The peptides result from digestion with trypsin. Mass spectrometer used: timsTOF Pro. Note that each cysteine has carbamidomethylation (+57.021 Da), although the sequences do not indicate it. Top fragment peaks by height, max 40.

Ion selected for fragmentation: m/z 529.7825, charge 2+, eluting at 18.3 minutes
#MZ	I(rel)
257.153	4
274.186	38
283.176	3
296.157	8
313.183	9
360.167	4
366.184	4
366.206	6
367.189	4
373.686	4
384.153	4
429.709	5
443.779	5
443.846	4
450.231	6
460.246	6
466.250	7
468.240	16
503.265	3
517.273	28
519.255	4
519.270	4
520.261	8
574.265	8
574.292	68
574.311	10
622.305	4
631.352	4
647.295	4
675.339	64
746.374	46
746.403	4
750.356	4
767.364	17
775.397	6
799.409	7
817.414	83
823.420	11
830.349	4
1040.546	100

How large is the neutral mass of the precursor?
1057.550 Da, calculated as (m/z − 1.00728) × 2.

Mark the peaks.
274.186 y2 +VR; 460.246 y4 +AD; 517.273 y5 +G; 574.292 y6 +G; 675.339 y7 +T; 746.374 y8 +A; 373.686 y8++; 817.414 y9 +A; 313.183 b3 +QLA; 799.409 y9-H2O; 296.157 b3-NH3; 366.206 b4-H2O; 367.189 b4-NH3; 468.240 b5-NH3; 767.364 b9-H2O

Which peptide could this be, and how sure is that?
- QLAATGGADVR [near certain, 99%]

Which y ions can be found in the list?
y2, y4, y5, y6, y7, y8 and y9.

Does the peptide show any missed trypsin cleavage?
No missed cleavages.

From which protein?
Arginine biosynthesis bifunctional protein ArgJ (argJ, Q9A3Y4), residues 60 to 70.

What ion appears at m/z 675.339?
Peak m/z 675.339 -> y7: the last 7 residues (TGGADVR), charge 1+.